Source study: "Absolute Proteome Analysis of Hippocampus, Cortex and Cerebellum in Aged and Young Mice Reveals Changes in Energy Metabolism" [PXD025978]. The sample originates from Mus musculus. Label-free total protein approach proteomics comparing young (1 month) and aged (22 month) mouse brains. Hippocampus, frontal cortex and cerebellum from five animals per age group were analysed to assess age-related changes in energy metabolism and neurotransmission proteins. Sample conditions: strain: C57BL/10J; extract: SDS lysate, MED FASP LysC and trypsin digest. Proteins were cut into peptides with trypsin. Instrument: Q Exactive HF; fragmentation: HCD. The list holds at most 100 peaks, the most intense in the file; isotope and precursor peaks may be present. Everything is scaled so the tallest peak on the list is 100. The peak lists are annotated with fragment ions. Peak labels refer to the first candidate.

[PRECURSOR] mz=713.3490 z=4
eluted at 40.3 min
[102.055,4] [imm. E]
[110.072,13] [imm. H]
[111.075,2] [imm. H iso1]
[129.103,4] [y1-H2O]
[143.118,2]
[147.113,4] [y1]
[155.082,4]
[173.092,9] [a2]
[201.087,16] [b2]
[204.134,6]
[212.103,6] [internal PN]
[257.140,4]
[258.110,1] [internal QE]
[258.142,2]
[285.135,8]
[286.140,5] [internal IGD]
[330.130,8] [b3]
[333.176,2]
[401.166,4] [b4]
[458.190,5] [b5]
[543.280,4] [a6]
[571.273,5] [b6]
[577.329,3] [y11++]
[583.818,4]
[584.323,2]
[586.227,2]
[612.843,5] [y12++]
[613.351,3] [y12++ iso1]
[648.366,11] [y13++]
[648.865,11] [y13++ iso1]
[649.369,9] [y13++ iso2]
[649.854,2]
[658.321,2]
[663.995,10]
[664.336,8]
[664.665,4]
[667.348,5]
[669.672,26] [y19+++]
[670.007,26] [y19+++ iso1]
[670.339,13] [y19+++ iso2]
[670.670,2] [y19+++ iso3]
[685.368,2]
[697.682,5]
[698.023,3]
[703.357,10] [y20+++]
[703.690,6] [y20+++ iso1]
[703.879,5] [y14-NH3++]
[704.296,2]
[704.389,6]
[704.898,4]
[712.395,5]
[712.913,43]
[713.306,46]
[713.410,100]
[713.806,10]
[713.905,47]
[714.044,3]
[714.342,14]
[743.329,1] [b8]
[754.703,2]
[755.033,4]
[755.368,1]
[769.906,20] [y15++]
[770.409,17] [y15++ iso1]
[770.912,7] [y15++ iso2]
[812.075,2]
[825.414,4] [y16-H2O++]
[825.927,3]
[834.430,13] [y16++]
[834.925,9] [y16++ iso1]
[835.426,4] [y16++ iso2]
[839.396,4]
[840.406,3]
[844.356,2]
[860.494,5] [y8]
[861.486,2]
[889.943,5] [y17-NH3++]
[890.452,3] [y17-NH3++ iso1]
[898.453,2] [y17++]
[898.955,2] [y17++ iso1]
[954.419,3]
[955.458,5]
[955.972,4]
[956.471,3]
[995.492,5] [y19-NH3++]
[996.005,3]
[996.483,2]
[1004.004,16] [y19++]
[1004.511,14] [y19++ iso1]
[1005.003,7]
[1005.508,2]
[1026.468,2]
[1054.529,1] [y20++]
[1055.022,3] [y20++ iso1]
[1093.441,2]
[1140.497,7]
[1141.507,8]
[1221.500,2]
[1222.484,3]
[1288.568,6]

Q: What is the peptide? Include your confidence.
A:
#1 AEEAGIGDTPNQEDQAAGHVTQARVASK (near certain, 99%)

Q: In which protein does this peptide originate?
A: Isoform Tau-A of Microtubule-associated protein tau (Mapt, P10637-2), residues 92 to 119; the same sequence is also encoded elsewhere (other genes: 2).

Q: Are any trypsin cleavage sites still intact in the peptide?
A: The number of missed sites is 1: after R24.

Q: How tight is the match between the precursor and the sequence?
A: The deviation from the calculated m/z of 713.3458 is +4.5 ppm.

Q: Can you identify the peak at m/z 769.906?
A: The signal at m/z 769.906 is annotated y15++: the last 15 residues (DQAAGHVTQARVASK), charge 2+.